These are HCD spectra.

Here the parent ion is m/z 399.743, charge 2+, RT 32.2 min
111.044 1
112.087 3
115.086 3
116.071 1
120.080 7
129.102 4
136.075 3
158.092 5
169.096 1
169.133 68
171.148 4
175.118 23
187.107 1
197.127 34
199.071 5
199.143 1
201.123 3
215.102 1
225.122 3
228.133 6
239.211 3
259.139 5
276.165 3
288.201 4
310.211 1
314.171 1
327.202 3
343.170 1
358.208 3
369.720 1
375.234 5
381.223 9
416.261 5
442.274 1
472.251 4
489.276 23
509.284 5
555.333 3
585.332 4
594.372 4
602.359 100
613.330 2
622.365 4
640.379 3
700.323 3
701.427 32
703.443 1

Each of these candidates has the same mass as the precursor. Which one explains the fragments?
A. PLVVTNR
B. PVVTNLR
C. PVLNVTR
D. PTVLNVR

Option C, PVLNVTR. Totals of matched b and y ions: 4 for A, 5 for B, 8 for C and 2 for D.

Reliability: high, 99%
Marked peaks: Imm-R-17 = 112.087, y1-17 = 158.092, a2 = 169.133, y1 = 175.118, b2 = 197.127, int. VT = 201.123, int. LN = 228.133, y2-17 = 259.139, y2 = 276.165, b3 = 310.211, int. VLN = 327.202, y3-17 = 358.208, y3 = 375.234, y4-17 = 472.251, y4 = 489.276, y5-17 = 585.332, y5 = 602.359, y6 = 701.427